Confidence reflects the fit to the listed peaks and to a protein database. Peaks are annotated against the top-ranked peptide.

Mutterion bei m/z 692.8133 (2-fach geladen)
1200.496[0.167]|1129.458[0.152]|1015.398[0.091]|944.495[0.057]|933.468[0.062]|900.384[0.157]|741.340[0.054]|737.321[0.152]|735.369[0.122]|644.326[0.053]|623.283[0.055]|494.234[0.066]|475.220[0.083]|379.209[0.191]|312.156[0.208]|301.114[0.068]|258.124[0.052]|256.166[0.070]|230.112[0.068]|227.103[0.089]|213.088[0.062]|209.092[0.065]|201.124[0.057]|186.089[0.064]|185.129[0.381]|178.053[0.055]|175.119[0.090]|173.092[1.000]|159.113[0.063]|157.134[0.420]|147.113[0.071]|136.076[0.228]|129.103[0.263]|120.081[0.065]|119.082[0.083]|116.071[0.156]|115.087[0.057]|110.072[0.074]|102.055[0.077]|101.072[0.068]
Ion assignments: y1 at 175.119; y3 at 379.209; y4 at 494.234; y5 at 623.283; y6 at 737.321; y7 at 900.384; y9 at 1129.458; y10 at 1200.496; b2 at 185.129; b3 at 256.166; a2 at 157.134; AN internal at 186.089; AND internal at 301.114; immonium E at 102.055; immonium F at 120.081; immonium Y at 136.076
Ranked matches:
* ALANDYNEDGFR (confidence 99%)
Modified residues: none
Elemental formula: C59H85N17O22
Mass error: +4.7 ppm
Intensity explained: 44%
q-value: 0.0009
Neutral mass: 1383.612 Da
Stretches of unproven order: A1-L2, N4-D5, G10-F11

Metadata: Enzyme: trypsin. For these measurements the instrument was Q Exactive and fragmentation was done by HCD.